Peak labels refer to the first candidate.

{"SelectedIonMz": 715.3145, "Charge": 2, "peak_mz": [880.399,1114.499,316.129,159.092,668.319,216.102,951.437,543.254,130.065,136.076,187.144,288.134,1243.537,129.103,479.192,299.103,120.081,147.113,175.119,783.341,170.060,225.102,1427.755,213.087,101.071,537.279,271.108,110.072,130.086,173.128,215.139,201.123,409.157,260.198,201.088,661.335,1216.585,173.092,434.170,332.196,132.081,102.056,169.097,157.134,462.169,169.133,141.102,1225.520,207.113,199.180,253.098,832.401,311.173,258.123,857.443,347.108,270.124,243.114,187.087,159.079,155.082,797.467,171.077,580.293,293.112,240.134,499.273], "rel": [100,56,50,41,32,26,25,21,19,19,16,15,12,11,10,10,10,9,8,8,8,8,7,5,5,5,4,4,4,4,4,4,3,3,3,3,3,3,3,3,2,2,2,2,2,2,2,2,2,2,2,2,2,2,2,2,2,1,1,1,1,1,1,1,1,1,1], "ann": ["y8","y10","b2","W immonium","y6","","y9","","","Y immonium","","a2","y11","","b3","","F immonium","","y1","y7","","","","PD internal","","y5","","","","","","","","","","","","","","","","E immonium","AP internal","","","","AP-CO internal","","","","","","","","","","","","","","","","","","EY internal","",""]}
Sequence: WEYAPDMASGFR, probability 0.99
Modifications: none | Mass error: +0.8 ppm | Share of listed intensity explained: 64% | Cleavages seen: 8 of 11 | Taxon: Trypanosoma brucei | Neutral mass: 1428.614 Da | Stretches of unproven order: A8-F11

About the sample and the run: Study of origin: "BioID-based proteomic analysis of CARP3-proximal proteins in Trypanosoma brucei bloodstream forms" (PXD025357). The sample material stems from Trypanosoma brucei. Experimental condition: material: cells; time: bloodstream form. Peptides were generated by digestion with trypsin. Acquisition instrument: Q Exactive. Processing: isotope clusters collapsed and converted to charge 1; other peaks left as measured.